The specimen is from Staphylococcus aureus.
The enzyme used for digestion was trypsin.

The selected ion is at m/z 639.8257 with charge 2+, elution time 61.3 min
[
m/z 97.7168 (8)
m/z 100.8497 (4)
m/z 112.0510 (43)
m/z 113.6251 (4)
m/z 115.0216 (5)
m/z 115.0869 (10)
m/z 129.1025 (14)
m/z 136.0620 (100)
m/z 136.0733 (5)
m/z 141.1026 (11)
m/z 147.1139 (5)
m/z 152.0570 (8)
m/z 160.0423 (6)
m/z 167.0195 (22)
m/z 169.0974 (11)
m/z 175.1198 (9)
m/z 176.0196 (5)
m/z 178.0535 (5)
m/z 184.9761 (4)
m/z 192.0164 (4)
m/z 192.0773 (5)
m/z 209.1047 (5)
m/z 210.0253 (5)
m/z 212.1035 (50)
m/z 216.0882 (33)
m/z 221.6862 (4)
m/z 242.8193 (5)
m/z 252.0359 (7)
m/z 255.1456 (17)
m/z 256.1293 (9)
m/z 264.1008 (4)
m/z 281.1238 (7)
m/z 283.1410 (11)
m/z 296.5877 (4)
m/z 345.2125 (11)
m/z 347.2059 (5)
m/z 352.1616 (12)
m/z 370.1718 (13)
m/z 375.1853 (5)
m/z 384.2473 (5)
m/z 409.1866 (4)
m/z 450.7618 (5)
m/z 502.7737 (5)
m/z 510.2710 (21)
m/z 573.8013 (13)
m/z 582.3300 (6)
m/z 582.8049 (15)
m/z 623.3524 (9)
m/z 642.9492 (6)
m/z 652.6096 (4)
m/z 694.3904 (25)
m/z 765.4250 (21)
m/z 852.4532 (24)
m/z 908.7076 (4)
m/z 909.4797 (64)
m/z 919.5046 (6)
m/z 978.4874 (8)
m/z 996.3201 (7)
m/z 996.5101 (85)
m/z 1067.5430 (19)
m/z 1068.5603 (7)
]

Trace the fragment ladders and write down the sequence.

Precursor (2+) at m/z 639.8257: neutral mass 1277.637 Da.

The y ions, taken from the C-terminus, build up from water plus a proton (19.018):
y1 175.1198: +156.1020 = R
y3 347.2059: +172.0861 = a gap that fits A + T (order open)
y4 510.2710: +163.0651 = Y
y5 623.3524: +113.0814 = L/I
y6 694.3904: +71.0380 = A
y7 765.4250: +71.0346 = A
y8 852.4532: +87.0282 = S
y9 909.4797: +57.0265 = G
y10 996.5101: +87.0304 = S
y11 1067.5430: +71.0329 = A
Step from the last y ion to MH+: 211.10 = a gap that fits N + P (order open)

b series, read from the N-terminus, beginning at a proton (1.007):
b ion 212.1035: +211.0962 = a gap that fits N + P (order open)
b ion 283.1410: +71.0375 = A
b ion 370.1718: +87.0308 = S

Combined: [211.0962]ASGSAALY[172.0861]R. These steps give only the mass of each gap. L is written for L/I.

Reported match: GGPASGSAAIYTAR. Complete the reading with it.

Gap 211.0962 -> GGP (211.096)
Gap 172.0861 -> TA (172.085)
The whole peptide comes to 1277.636 Da, against 1277.637 measured.

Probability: 0.99
Fragment annotation: [(136.07, "imm. Y"), (141.10, "int(PA-CO)"), (169.10, "int(PA)"), (175.12, "y1"), (212.10, "b3"), (255.15, "a4"), (256.13, "int(PAS)"), (283.14, "b4"), (347.21, "y3"), (352.16, "b5-H2O"), (370.17, "b5"), (409.19, "b6-H2O"), (510.27, "y4"), (573.80, "y12-H2O^2+"), (582.80, "y12^2+"), (623.35, "y5"), (694.39, "y6"), (765.43, "y7"), (852.45, "y8"), (909.48, "y9"), (978.49, "y10-H2O"), (996.51, "y10"), (1067.54, "y11")]